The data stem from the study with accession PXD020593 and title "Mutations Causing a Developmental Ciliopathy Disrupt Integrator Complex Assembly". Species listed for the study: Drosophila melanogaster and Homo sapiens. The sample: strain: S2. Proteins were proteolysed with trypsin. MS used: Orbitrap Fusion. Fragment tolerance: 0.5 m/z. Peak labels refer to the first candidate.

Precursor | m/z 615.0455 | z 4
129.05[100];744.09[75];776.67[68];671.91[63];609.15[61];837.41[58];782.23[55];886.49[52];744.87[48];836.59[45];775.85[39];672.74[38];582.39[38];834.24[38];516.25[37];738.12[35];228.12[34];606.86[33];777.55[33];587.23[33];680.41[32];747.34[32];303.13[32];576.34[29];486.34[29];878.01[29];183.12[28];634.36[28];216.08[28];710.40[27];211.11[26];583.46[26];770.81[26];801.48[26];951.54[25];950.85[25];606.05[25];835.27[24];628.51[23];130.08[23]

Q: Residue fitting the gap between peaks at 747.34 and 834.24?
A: The gap comes to 86.90. The residue that fits is serine (S), residue mass 87.03.

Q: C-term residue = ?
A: Arginine, R.

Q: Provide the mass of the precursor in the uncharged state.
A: Mass (neutral) 2456.153 Da, computed as (m/z − 1.00728) × 4.

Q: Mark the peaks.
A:
  211.11 b2-NH3
  228.12 b2
  303.13 y2
  486.34 y8^2+
  576.34 b11-H2O^2+
  609.15 b17^3+
  634.36 y17^3+
  680.41 y12^2+
  710.40 y19^3+
  747.34 y6
  782.23 y21^3+
  801.48 y14^2+
  834.24 y7
  835.27 y7 M+1
  886.49 y16^2+
  950.85 y17^2+

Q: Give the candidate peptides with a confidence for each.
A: INTDLEVANKAESTHSNNSEQR - very high

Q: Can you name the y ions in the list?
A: y2, y6, y7, y8, y12, y14, y16, y17, y19 and y21.

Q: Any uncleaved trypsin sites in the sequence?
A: The missed-cleavage count is 1, with no cut after K10.

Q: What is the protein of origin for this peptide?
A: Titin (clone 1.14, B7Z0I8, Drosophila melanogaster), residues 2571 to 2592; number of other genes with the same peptide: 1.